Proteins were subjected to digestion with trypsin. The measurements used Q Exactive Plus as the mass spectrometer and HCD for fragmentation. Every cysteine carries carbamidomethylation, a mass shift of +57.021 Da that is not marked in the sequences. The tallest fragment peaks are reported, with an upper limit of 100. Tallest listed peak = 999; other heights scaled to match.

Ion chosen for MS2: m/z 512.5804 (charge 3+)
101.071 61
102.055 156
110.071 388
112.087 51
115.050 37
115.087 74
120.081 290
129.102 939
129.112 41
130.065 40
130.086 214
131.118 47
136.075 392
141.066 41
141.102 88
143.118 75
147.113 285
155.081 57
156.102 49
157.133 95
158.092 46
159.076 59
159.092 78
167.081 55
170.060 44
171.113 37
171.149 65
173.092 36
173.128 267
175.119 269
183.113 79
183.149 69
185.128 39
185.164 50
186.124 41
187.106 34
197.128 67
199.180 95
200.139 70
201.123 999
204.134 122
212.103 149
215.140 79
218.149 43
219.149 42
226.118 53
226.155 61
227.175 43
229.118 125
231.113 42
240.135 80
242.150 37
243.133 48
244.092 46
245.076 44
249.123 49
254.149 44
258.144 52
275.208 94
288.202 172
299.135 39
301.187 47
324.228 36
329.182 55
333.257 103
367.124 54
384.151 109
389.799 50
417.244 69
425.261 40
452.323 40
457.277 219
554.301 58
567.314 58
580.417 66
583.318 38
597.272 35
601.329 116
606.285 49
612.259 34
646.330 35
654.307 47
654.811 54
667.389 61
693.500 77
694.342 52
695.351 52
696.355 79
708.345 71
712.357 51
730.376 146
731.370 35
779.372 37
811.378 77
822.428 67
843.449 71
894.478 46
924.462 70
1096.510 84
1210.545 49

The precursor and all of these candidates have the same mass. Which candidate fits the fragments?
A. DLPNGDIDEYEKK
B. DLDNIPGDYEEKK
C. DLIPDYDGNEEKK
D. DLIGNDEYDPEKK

It's A: DLPNGDIDEYEKK.

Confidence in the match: 0.99
What each peak is: 147.113 [y1], 275.208 [y2], 567.314 [y4], 696.355 [y5], 811.378 [y6], 924.462 [y7], 1096.510 [y9], 1210.545 [y10], 654.307 [y11++], 229.118 [b2], 612.259 [b6], 129.102 [y1-H2O], 130.086 [y1-NH3], 597.272 [y10-NH3++], 201.123 [a2], 384.151 [int. PNGD], 102.055 [immonium E], 136.075 [immonium Y], 654.811 [y11++ iso1]